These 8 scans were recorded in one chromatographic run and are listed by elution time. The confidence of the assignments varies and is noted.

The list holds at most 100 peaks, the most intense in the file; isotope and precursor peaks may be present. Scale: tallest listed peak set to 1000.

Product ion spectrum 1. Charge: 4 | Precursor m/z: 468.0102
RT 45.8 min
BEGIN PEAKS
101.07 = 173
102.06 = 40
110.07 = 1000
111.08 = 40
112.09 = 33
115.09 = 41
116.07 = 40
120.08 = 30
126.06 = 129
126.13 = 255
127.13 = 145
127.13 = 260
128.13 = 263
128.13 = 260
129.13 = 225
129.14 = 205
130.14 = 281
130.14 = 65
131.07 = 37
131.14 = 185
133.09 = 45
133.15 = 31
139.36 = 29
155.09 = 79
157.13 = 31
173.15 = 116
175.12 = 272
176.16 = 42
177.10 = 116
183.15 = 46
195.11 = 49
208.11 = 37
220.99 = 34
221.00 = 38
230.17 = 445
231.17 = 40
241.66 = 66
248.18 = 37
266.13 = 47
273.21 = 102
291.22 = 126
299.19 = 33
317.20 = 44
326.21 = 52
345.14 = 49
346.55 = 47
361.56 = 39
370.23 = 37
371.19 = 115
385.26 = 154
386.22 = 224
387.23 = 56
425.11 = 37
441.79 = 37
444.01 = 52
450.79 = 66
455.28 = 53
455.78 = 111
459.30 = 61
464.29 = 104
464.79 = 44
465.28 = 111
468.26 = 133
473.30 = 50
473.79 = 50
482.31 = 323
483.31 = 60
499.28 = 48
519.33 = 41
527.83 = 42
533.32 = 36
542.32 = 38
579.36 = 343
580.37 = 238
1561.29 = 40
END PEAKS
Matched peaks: 101.07 = Imm-Q, 110.07 = Imm-H, 111.08 = Imm-H isotope, 112.09 = Imm-R-NH3, 126.13 = reporter ion, 127.13 = reporter ion, 127.13 = reporter ion, 128.13 = reporter ion, 128.13 = reporter ion, 129.13 = reporter ion, 129.14 = reporter ion, 130.14 = reporter ion, 130.14 = reporter ion, 131.14 = reporter ion, 175.12 = y1, 195.11 = internal PP, 230.17 = whole tag, 231.17 = whole tag isotope, 241.66 = y4(2+), 266.13 = internal HQ, 317.20 = b1, 385.26 = y3, 386.22 = b2-H3PO4, 387.23 = b2-H3PO4 isotope, 464.29 = b5-H3PO4(2+), 464.79 = b5-H3PO4(2+) isotope, 465.28 = y4-NH3, 482.31 = y4, 483.31 = y4 isotope, 579.36 = y5, 580.37 = y5 isotope
Match: (+229.16)-SS(+79.97)PSK(+229.16)HQPPPIR - very likely / (+229.16)-SSPS(+79.97)K(+229.16)HQPPPIR - long shot
Precursor error: +2.2 ppm
Precursor neutral mass: 1868.012 Da
Residues the ladder does not order: S2-Q7, P10-I11

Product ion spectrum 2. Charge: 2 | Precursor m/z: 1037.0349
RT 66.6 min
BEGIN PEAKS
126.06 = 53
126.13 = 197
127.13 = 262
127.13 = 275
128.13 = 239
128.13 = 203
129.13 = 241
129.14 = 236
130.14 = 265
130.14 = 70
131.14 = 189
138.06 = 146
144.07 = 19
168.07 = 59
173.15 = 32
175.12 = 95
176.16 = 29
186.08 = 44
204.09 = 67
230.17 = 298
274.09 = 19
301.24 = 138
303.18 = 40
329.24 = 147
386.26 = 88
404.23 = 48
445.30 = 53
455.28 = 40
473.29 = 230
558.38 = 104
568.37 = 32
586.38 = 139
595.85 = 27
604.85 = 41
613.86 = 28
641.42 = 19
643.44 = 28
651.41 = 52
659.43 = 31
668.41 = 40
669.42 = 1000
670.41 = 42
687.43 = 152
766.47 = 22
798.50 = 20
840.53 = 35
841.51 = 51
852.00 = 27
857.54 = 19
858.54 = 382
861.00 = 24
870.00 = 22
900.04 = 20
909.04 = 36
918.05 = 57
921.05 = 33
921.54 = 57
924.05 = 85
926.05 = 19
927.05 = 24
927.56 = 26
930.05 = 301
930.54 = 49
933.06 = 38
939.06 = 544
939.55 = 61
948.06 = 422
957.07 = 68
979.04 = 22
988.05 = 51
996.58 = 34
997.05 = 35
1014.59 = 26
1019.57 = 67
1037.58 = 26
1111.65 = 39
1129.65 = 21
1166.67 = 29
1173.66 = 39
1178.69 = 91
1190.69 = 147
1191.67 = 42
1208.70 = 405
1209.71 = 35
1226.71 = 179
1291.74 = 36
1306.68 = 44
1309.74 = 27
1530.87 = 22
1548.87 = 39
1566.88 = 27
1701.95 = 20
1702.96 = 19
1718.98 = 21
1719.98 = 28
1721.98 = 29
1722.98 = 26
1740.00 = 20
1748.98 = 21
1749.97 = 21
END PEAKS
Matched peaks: 126.13 = reporter ion, 127.13 = reporter ion, 127.13 = reporter ion, 128.13 = reporter ion, 128.13 = reporter ion, 129.13 = reporter ion, 129.14 = reporter ion, 130.14 = reporter ion, 130.14 = reporter ion, 131.14 = reporter ion, 175.12 = y1, 230.17 = whole tag, 301.24 = a1, 303.18 = y2, 329.24 = b1, 386.26 = b2, 404.23 = y3, 445.30 = a3, 455.28 = b3-H2O, 473.29 = b3, 558.38 = a4, 568.37 = b4-H2O, 586.38 = b4, 604.85 = y9-H3PO4(2+), 669.42 = b5-H3PO4, 670.41 = b5-H3PO4 isotope, 766.47 = b6-H3PO4, 840.53 = y5-H2O, 841.51 = y5-NH3, 858.54 = y5, 988.05 = precursor-H3PO4(2+), 1014.59 = y7-H3PO4, 1111.65 = y8-H3PO4, 1208.70 = y9-H3PO4, 1209.71 = y9-H3PO4 isotope, 1306.68 = y9
Match: (+229.16)-VGSLT(+79.97)PPSS(+79.97)PK(+229.16)TQR - very likely
Precursor error: +3.8 ppm
Precursor neutral mass: 2072.055 Da
Residues the ladder does not order: P6-S9, P10-K11

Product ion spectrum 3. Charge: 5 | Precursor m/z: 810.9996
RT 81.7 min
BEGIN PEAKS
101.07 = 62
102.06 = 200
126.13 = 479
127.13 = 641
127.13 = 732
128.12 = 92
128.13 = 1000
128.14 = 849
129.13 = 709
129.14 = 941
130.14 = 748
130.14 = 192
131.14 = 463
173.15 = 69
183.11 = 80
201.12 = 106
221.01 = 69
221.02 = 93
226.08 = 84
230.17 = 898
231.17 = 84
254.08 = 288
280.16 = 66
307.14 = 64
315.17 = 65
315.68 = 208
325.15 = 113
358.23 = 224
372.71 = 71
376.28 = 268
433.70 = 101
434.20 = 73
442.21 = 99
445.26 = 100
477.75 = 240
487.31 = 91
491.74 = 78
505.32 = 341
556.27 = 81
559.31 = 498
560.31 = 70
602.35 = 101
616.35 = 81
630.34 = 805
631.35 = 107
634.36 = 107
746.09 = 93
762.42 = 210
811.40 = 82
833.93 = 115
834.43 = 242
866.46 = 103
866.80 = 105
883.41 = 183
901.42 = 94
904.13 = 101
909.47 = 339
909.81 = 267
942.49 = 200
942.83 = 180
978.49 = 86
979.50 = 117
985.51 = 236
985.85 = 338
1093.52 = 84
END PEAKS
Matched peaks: 101.07 = Imm-Q, 102.06 = Imm-E, 126.13 = reporter ion, 127.13 = reporter ion, 127.13 = reporter ion, 128.12 = reporter ion, 128.13 = reporter ion, 128.14 = reporter ion, 129.13 = reporter ion, 129.14 = reporter ion, 130.14 = reporter ion, 130.14 = reporter ion, 131.14 = reporter ion, 230.17 = whole tag, 231.17 = whole tag isotope, 315.17 = internal TNV, 358.23 = b1, 372.71 = y4-H2O(2+), 376.28 = y1, 445.26 = b2, 487.31 = y2-H2O, 505.32 = y2, 559.31 = b3, 560.31 = b3 isotope, 602.35 = a4, 616.35 = y3-H2O, 630.34 = b4, 631.35 = b4 isotope, 634.36 = y3, 762.42 = y4, 833.93 = y10(2+), 901.42 = b7-H3PO4, 978.49 = y6, 1093.52 = y7
Match: (+229.16)-QSNASS(+79.97)DVEVEEK(+229.16)ETNVSK(+229.16)EDTDQEEK(+229.16) - toss-up / (+229.16)-QSNAS(+79.97)SDVEVEEK(+229.16)ETNVSK(+229.16)EDTDQEEK(+229.16) - toss-up
Precursor neutral mass: 4049.962 Da

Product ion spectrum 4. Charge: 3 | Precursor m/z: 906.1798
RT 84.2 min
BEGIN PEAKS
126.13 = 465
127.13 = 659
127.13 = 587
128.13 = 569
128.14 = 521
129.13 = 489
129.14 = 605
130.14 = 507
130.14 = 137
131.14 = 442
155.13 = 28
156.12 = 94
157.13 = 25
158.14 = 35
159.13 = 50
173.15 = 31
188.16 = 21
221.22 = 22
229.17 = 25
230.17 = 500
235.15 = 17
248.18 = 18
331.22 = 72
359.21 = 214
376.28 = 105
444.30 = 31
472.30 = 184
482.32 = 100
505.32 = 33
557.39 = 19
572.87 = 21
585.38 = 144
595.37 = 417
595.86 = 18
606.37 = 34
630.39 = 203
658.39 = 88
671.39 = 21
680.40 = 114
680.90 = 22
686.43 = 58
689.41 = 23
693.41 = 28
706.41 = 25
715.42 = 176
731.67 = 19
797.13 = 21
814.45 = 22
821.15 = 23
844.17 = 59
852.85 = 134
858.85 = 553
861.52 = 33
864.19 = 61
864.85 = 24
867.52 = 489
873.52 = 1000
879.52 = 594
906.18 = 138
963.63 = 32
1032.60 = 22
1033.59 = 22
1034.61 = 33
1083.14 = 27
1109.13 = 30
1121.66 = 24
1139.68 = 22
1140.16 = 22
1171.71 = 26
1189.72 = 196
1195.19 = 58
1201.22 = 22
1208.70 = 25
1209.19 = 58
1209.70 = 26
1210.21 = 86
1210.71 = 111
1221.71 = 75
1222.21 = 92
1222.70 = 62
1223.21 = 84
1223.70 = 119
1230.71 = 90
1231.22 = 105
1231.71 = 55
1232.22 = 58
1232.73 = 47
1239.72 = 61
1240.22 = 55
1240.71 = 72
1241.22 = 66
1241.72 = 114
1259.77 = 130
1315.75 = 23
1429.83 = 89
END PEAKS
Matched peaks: 126.13 = reporter ion, 127.13 = reporter ion, 127.13 = reporter ion, 128.13 = reporter ion, 128.14 = reporter ion, 129.13 = reporter ion, 129.14 = reporter ion, 130.14 = reporter ion, 130.14 = reporter ion, 131.14 = reporter ion, 230.17 = whole tag, 331.22 = a1, 359.21 = b1, 376.28 = y1, 444.30 = a2, 472.30 = b2, 482.32 = y4(2+), 505.32 = y2, 557.39 = a3, 572.87 = b6(2+), 585.38 = b3, 595.37 = y6(2+), 595.86 = y6(2+) isotope, 606.37 = y3, 630.39 = b7(2+), 680.40 = y8-H3PO4(2+), 680.90 = y8-H3PO4(2+) isotope, 686.43 = b4, 715.42 = b9-H3PO4(2+), 814.45 = internal PEK(+229.16)TE, 873.52 = precursor-H3PO4(3+), 906.18 = precursor(3+), 963.63 = y4, 1171.71 = y6-H2O, 1189.72 = y6, 1259.77 = b7, 1429.83 = b9-H3PO4
Match: (+229.16)-ELITTK(+229.16)DTS(+79.97)PEK(+229.16)TEK(+229.16) - near certain
Precursor error: +2.1 ppm
Precursor neutral mass: 2715.518 Da
Residues the ladder does not order: T5-K6, T8-S9, P10-E11

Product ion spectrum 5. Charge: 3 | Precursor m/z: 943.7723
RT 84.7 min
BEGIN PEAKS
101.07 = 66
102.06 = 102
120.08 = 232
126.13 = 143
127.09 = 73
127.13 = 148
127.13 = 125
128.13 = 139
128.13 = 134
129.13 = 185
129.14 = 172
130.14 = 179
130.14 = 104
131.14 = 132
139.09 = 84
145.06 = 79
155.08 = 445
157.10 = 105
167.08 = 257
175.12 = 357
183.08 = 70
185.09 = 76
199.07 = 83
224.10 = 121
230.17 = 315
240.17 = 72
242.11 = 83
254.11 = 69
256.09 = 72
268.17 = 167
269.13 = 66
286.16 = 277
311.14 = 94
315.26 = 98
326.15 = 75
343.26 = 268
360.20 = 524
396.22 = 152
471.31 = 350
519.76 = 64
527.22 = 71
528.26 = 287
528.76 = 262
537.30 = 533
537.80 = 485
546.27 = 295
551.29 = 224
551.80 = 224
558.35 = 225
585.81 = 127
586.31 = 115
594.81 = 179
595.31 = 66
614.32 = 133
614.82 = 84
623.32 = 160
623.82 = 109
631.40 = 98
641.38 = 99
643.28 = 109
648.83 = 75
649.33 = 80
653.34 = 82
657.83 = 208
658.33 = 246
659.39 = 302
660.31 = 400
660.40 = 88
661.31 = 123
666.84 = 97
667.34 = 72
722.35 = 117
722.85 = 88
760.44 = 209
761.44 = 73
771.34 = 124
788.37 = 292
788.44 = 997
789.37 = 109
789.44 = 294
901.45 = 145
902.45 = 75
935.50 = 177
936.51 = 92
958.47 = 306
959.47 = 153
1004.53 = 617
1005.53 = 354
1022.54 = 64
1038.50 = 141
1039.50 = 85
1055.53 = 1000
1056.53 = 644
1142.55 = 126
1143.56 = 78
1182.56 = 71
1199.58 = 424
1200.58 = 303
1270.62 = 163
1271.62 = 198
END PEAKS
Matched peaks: 101.07 = Imm-Q, 102.06 = Imm-E, 120.08 = Imm-F, 126.13 = reporter ion, 127.09 = internal PG-CO, 127.13 = reporter ion, 127.13 = reporter ion, 128.13 = reporter ion, 128.13 = reporter ion, 129.13 = reporter ion, 129.14 = reporter ion, 130.14 = reporter ion, 130.14 = reporter ion, 131.14 = reporter ion, 145.06 = internal SG, 155.08 = internal PG, 157.10 = internal PS-CO, 167.08 = internal PS-H2O, 175.12 = y1, 185.09 = internal PS, 224.10 = internal PSG-H2O, 230.17 = whole tag, 242.11 = internal PSG, 268.17 = internal PGL, 286.16 = y2-NH3, 315.26 = a1, 343.26 = b1, 360.20 = y3, 396.22 = internal PGLQ, 471.31 = b2, 519.76 = y10-NH3(2+), 528.26 = y10(2+), 528.76 = y10(2+) isotope, 546.27 = y5, 558.35 = b3, 631.40 = a4, 641.38 = b4-H2O, 643.28 = y6-NH3, 659.39 = b4, 660.31 = y6, 660.40 = b4 isotope, 661.31 = y6 isotope, 760.44 = a5, 761.44 = a5 isotope, 771.34 = y7-NH3, 788.37 = y7, 788.44 = b5, 789.37 = y7 isotope, 789.44 = b5 isotope, 901.45 = y8, 902.45 = y8 isotope, 935.50 = b6, 936.51 = b6 isotope, 958.47 = y9, 959.47 = y9 isotope, 1004.53 = b7-H3PO4, 1005.53 = b7-H3PO4 isotope, 1038.50 = y10-NH3, 1039.50 = y10-NH3 isotope, 1055.53 = y10, 1056.53 = y10 isotope, 1142.55 = y11, 1143.56 = y11 isotope, 1182.56 = y12-NH3, 1199.58 = y12, 1200.58 = y12 isotope, 1270.62 = y13, 1271.62 = y13 isotope
Match: (+229.16)-LQSTEFS(+79.97)PSGSEAGSPGLQNGEGQR - likely / (+229.16)-LQSTEFSPS(+79.97)GSEAGSPGLQNGEGQR - long shot
Precursor neutral mass: 2828.295 Da

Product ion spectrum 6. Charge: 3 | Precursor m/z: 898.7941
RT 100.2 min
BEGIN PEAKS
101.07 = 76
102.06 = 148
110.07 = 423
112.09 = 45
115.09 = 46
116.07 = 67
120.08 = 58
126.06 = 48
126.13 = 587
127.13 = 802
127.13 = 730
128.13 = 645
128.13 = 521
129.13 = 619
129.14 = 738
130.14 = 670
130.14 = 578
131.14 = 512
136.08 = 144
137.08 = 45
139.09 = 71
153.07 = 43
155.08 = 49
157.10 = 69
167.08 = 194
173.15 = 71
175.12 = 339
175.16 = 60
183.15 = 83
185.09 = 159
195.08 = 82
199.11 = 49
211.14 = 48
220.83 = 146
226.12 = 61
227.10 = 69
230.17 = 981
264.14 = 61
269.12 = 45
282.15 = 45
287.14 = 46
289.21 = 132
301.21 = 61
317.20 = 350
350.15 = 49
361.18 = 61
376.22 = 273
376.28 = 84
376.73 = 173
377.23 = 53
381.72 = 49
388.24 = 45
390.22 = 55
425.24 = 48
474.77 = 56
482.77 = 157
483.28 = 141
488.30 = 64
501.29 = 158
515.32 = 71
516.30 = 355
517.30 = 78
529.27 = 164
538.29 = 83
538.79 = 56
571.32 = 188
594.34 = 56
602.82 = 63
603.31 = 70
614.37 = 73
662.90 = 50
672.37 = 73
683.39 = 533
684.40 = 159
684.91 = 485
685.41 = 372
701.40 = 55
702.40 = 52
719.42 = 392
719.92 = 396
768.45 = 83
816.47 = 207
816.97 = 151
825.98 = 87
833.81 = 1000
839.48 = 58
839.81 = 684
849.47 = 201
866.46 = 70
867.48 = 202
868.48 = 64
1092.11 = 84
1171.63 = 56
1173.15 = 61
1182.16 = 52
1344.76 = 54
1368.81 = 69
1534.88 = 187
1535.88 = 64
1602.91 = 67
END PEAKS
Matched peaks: 102.06 = Imm-E, 112.09 = Imm-R-NH3, 126.13 = reporter ion, 127.13 = reporter ion, 127.13 = reporter ion, 128.13 = reporter ion, 128.13 = reporter ion, 129.13 = reporter ion, 129.14 = reporter ion, 130.14 = reporter ion, 130.14 = reporter ion, 131.14 = reporter ion, 175.12 = y1, 230.17 = whole tag, 287.14 = y2-NH3, 289.21 = a1, 317.20 = b1, 361.18 = y3, 501.29 = b3, 515.32 = y7(2+), 571.32 = y5, 614.37 = b4, 672.37 = y6, 683.39 = b5-H2O, 684.40 = b5-H2O isotope, 684.91 = y10(2+), 685.41 = internal EK(+229.16)TP, 701.40 = b5, 719.42 = y11-H3PO4(2+), 719.92 = y11-H3PO4(2+) isotope, 816.47 = y13-H3PO4(2+), 816.97 = y13-H3PO4(2+) isotope, 867.48 = b7-H3PO4, 868.48 = b7-H3PO4 isotope, 1368.81 = y10, 1534.88 = y12-H3PO4, 1535.88 = y12-H3PO4 isotope
Match: (+229.16)-SPSLSPS(+79.97)PPS(+79.97)PIEK(+229.16)TPLGER - likely / (+229.16)-SPSLS(+79.97)PSPPS(+79.97)PIEK(+229.16)TPLGER - long shot
Precursor neutral mass: 2693.360 Da

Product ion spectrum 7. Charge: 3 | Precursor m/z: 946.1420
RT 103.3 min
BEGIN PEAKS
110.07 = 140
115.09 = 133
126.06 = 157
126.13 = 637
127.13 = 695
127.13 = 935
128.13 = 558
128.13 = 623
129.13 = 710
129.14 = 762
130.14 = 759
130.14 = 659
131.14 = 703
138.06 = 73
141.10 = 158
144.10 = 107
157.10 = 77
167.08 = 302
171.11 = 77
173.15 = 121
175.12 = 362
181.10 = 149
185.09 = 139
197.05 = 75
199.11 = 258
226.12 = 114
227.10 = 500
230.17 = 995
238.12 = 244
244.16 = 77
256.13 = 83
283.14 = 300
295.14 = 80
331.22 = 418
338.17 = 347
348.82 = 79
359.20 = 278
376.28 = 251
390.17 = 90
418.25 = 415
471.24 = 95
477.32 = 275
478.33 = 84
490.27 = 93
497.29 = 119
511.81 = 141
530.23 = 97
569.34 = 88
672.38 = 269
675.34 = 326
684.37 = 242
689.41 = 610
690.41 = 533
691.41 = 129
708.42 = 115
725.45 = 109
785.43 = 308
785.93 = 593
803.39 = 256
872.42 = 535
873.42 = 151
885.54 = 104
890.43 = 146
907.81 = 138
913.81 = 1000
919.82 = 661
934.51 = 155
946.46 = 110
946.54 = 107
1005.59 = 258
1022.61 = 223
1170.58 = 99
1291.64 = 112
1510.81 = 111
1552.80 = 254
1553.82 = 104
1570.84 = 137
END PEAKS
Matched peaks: 126.13 = reporter ion, 127.13 = reporter ion, 127.13 = reporter ion, 128.13 = reporter ion, 128.13 = reporter ion, 129.13 = reporter ion, 129.14 = reporter ion, 130.14 = reporter ion, 130.14 = reporter ion, 131.14 = reporter ion, 175.12 = y1, 230.17 = whole tag, 238.12 = internal SAP-H2O, 256.13 = internal SAP, 331.22 = b1, 359.20 = y3, 390.17 = internal PEY, 418.25 = b2, 497.29 = b3-H2O, 511.81 = y9(2+), 672.38 = y12(2+), 675.34 = b4, 708.42 = y6-NH3, 725.45 = y6, 785.43 = y14(2+), 803.39 = b5, 872.42 = b6-H2O, 873.42 = b6-H2O isotope, 890.43 = b6, 1005.59 = y9-NH3, 1022.61 = y9, 1552.80 = y14-NH3, 1553.82 = y14-NH3 isotope
Match: (+229.16)-TSPC(+57.02)QSPT(+79.97)VPEYSAPSLPIRPSR - likely / (+229.16)-TSPC(+57.02)QS(+79.97)PTVPEYSAPSLPIRPSR - long shot
Precursor neutral mass: 2835.404 Da

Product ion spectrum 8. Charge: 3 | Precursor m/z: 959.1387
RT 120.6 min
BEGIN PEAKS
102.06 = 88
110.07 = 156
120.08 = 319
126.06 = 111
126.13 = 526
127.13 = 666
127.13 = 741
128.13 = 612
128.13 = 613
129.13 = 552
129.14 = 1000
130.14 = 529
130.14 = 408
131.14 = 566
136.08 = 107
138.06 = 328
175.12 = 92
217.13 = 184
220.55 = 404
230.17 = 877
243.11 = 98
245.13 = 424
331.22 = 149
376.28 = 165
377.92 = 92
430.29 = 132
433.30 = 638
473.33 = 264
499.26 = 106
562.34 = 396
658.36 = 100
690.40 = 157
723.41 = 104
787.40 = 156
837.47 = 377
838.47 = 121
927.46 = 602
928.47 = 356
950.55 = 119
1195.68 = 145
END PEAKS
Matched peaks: 102.06 = Imm-E, 120.08 = Imm-F, 126.13 = reporter ion, 127.13 = reporter ion, 127.13 = reporter ion, 128.13 = reporter ion, 128.13 = reporter ion, 129.13 = reporter ion, 129.14 = reporter ion, 130.14 = reporter ion, 130.14 = reporter ion, 131.14 = reporter ion, 217.13 = internal PF-CO, 230.17 = whole tag, 243.11 = internal QN, 245.13 = internal PF, 331.22 = b1, 376.28 = y1, 433.30 = y2, 562.34 = y3, 658.36 = b4, 690.40 = y4, 787.40 = b5, 837.47 = y5, 838.47 = y5 isotope, 927.46 = b7-H3PO4, 928.47 = b7-H3PO4 isotope, 950.55 = y6
Match: (+229.16)-TPTEEGT(+79.97)PTSEQNPFLFQEGK(+229.16) - very likely
Precursor error: +7.4 ppm
Precursor neutral mass: 2874.394 Da
Residues the ladder does not order: P2-E4, G6-F15

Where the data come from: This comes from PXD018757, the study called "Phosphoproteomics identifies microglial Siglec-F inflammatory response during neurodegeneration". The sample was taken from Mus musculus. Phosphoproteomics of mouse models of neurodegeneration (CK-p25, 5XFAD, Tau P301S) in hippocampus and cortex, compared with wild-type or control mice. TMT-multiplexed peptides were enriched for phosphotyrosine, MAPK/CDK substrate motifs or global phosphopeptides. Experimental condition: method: TMT labelled, phosphopeptide enrichment, LC-MS/MS. The protease used was trypsin. The peptide ions were fragmented by HCD.